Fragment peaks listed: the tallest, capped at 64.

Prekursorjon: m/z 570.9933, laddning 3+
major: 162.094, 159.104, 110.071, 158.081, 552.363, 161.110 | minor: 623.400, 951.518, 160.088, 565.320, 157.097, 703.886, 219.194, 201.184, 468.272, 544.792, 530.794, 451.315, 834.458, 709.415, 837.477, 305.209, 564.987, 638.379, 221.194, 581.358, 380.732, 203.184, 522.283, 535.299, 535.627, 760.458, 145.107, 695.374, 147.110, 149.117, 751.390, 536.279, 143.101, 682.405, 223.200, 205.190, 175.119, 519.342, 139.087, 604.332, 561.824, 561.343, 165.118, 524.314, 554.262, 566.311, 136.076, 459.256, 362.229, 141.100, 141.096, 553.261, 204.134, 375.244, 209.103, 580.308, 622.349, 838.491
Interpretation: [+304.2054]-YLGAQNHATK[+304.2054]
Match confidence: very strong, 99%
Not ruled out: none
PTMs: an iTRAQ 8-plex tag on the N-terminus and an iTRAQ 8-plex tag on K10
Explained intensity: 36%
Bonds covered: 9 of 9
Observed mass: 1709.958 Da
Residues whose order the peaks leave open: none
Fragment annotation:
ion	m/z
Imm-H	110.07
Imm-Y	136.08
cleaved tag	305.21
y4++	380.73
y1	451.32
b1	468.27
b7-NH3++	536.28
b7++	544.79
y2	552.36
precursor-H2O+++	564.99
precursor-NH3+++	565.32
b8++	580.31
b2	581.36
y9++	622.35
y3	623.40
b3	638.38
b4	709.42
y4	760.46
b5	837.48
b6	951.52

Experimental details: Sample source (organism): Phaeodactylum tricornutum. Experimental condition: material: cells. The enzyme used for digestion was trypsin. The instrument in this experiment was LTQ Orbitrap Velos.